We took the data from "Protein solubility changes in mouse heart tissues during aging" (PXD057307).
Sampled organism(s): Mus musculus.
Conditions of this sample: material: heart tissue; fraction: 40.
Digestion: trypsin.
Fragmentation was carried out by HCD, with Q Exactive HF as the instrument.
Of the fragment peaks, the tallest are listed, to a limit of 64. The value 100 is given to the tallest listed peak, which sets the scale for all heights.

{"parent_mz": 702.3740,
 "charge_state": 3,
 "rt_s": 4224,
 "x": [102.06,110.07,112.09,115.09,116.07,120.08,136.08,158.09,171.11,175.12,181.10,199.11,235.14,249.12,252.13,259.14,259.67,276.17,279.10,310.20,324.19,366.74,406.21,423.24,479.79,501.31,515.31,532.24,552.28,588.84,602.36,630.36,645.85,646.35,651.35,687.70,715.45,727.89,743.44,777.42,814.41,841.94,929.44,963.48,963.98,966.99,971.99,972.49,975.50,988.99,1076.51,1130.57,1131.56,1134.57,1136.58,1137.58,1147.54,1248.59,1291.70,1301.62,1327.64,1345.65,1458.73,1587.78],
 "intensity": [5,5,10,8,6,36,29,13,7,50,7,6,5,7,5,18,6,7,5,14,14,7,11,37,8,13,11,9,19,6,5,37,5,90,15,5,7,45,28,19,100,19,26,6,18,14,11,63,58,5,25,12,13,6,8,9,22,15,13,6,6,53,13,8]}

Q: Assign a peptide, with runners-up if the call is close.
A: [+304.2071]-GRELPTAFDYVEFTR (firm)

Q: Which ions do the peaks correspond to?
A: 102.06 -> imm E | 112.09 -> imm R-NH3 | 120.08 -> imm F | 136.08 -> imm Y | 158.09 -> y1-NH3 | 171.11 -> internal-PT-CO | 175.12 -> y1 | 181.10 -> internal-PT-H2O | 199.11 -> internal-PT | 249.12 -> internal-FT | 259.14 -> y2-NH3 | 259.67 -> b2 2+ | 276.17 -> y2 | 279.10 -> internal-DY | 324.19 -> b3 2+ | 406.21 -> y3-NH3 | 423.24 -> y3 | 479.79 -> b6 2+ | 501.31 -> b2-NH3 | 515.31 -> b7 2+ | 532.24 -> internal-PTAFD | 552.28 -> y4 | 588.84 -> b8 2+ | 630.36 -> b3-NH3 | 646.35 -> b9 2+ | 651.35 -> y5 | 727.89 -> b10 2+ | 743.44 -> b4-NH3 | 777.42 -> b11 2+ | 814.41 -> y6 | 841.94 -> b12 2+ | 929.44 -> y7 | 1076.51 -> y8 | 1147.54 -> y9 | 1248.59 -> y10 | 1291.70 -> b9 | 1327.64 -> y11-H2O | 1345.65 -> y11 | 1458.73 -> y12 | 1587.78 -> y13

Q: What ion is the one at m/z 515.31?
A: m/z 515.31 is labelled b7 2+, which refers to the first 7 residues (GRELPTA), charge 2+.

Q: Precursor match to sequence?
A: The theoretical m/z is 702.3711, which gives an error of +4.2 ppm.